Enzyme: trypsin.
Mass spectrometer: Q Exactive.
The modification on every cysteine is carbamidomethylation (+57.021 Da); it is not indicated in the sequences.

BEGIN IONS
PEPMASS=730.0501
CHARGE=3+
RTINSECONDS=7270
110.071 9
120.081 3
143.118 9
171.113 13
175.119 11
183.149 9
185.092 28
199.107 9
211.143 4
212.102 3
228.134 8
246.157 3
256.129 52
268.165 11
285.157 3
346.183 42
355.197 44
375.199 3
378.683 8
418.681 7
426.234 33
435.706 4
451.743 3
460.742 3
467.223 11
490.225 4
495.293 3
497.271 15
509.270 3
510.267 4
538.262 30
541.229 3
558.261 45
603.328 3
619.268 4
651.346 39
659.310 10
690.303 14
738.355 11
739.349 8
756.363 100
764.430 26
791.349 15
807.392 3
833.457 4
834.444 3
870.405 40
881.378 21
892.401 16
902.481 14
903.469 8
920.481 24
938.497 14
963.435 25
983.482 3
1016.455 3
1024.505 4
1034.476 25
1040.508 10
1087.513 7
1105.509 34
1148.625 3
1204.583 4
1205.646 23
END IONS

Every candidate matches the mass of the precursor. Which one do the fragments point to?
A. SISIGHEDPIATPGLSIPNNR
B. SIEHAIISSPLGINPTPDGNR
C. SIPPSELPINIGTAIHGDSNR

The answer is B, SIEHAIISSPLGINPTPDGNR. Matching the b and y ions to the spectrum gives 1 for A, 19 for B and 1 for C.

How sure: high
Assignments:
mz,ion
756.363,y7
558.261,y5
355.197,SPLG internal
346.183,y3
870.405,y8
651.346,b6
426.234,b8++
538.262,b5
185.092,SP internal
764.430,b7
920.481,b9-H2O
1205.646,b12
938.497,b9
171.113,LG internal
175.119,y1
268.165,PLG internal
738.355,y7-H2O
467.223,b4
1040.508,y10
659.310,y6
143.118,LG-CO internal
199.107,PT internal
110.071,imm H
183.149,PL-CO internal
378.683,y7++
228.134,IN internal
833.457,b8-H2O
435.706,y8++
510.267,a5
211.143,PL internal
285.157,GIN internal
1148.625,b11
495.293,PLGIN internal
603.328,b12++
460.742,b9-H2O++
212.102,NP internal
509.270,b10-H2O++
983.482,y9